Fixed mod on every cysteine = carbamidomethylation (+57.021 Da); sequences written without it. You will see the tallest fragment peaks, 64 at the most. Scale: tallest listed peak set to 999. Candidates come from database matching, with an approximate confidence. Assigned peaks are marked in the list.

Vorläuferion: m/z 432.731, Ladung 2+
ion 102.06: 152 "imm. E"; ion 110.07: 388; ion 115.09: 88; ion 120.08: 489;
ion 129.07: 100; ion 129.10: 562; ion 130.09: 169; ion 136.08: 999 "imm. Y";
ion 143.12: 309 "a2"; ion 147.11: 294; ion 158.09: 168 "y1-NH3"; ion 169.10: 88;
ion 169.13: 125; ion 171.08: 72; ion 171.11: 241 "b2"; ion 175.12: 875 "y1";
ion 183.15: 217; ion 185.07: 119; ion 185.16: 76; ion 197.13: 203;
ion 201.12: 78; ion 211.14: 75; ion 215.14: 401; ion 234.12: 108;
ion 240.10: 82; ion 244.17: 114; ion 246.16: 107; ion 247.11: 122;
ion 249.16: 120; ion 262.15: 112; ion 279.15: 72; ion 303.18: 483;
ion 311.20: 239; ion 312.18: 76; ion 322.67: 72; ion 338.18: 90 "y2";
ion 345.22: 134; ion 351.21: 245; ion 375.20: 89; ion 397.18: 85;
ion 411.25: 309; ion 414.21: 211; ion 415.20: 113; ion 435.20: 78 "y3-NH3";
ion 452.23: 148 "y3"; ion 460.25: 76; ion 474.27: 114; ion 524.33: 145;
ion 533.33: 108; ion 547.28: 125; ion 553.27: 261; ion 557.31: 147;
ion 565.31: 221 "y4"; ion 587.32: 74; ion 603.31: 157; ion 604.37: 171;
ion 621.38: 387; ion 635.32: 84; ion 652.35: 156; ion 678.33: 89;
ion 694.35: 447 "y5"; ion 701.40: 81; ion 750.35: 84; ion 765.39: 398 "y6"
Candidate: VAEINYR, 99%
Mods: none | Molecular formula: C38H61N11O12 | Share of listed intensity explained: 32% | Protein: UDENN domain-containing protein (DPMN_071914, A0A9D3Z8Q8) | Protein positions: 666-672 | Residues the ladder does not order: none

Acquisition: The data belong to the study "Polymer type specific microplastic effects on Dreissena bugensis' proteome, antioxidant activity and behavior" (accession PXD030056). The biological source of the sample is Dreissena rostriformis bugensis. Experimental condition: material: digestive gland. Proteins were subjected to digestion with trypsin. The mass spectrometer used for acquisition was Q Exactive HF-X.